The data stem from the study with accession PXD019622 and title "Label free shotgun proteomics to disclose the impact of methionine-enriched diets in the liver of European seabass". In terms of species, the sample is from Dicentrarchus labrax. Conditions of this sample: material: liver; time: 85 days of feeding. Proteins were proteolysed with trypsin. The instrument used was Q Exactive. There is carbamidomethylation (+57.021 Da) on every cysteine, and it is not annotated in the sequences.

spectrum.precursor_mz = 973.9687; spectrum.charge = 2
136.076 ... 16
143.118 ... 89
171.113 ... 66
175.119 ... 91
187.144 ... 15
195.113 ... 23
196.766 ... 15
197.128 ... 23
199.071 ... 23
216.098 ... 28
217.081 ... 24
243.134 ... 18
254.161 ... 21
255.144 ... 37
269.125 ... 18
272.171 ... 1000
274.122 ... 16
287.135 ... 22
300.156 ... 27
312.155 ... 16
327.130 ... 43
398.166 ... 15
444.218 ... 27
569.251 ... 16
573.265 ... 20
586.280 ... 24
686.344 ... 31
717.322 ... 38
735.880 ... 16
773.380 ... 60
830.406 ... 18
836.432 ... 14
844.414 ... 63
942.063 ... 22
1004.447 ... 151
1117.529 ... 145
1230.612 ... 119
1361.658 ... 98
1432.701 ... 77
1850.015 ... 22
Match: GIESQAMLLCASIEGDPR, very strong
Modifications: only the fixed ones
Elemental formula: C80H135N23O29S2
Monoisotopic mass: 1945.9237 Da
Intensity explained: 91%
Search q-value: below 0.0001
Species: Dicentrarchus labrax
Residues whose order the peaks leave open: G1-I2, S4-Q5, G15-D16
Fragment annotation: 175.12 y1 | 272.17 y2 | 444.22 y4 | 573.27 y5 | 686.34 y6 | 773.38 y7 | 844.41 y8 | 1004.45 y9 | 1117.53 y10 | 1230.61 y11 | 1361.66 y12 | 1432.70 y13 | 171.11 b2 | 300.16 b3 | 586.28 b6 | 717.32 b7 | 830.41 b8 | 254.16 y2-H2O | 255.14 y2-NH3 | 569.25 b6-NH3 | 143.12 a2 | 199.07 internal ES-H2O | 216.10 internal SQ | 217.08 internal ES | 243.13 internal IE | 269.13 internal SQA-H2O | 274.12 internal LC | 287.14 internal SQA